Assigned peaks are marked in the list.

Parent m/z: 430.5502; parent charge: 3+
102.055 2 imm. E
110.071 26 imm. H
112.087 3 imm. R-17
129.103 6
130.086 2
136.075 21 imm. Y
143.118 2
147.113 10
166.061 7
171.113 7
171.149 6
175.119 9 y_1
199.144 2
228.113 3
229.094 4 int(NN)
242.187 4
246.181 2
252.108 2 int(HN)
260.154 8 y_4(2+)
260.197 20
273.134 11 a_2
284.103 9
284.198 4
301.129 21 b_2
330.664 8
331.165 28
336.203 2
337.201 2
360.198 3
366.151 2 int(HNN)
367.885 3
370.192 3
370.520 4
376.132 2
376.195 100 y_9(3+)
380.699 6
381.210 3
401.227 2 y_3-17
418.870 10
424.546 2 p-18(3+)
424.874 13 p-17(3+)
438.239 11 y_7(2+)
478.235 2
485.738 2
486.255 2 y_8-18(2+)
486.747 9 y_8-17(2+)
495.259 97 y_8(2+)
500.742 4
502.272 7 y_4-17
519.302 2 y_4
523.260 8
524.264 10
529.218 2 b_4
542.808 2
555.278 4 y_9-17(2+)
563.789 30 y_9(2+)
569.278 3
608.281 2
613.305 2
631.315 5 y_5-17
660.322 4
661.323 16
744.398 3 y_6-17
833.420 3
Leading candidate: YHNNLETSRR - 99%
Calculated monoisotopic mass: 1288.6272 Da; Bonds covered: 6 of 9; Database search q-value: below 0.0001; Source protein: Biotin synthase (bioB, B2UNW0); Residues: 160-169; Precursor neutral mass: 1288.629 Da; Order taken from the database: L5-E6, T7-R9
Looks chimeric with: VVHYQGR, charge 2, m/z 429.73; its peaks: b_2 = 199.14, b_3 = 336.20, y_3 = 360.20, y_4 = 523.26, y_5 = 660.32

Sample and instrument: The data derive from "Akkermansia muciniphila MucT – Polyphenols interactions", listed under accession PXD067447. Derived from Akkermansia muciniphila ATCC BAA-835. The enzyme used for digestion was trypsin. Instrument: Orbitrap Exploris 480; fragmentation: HCD.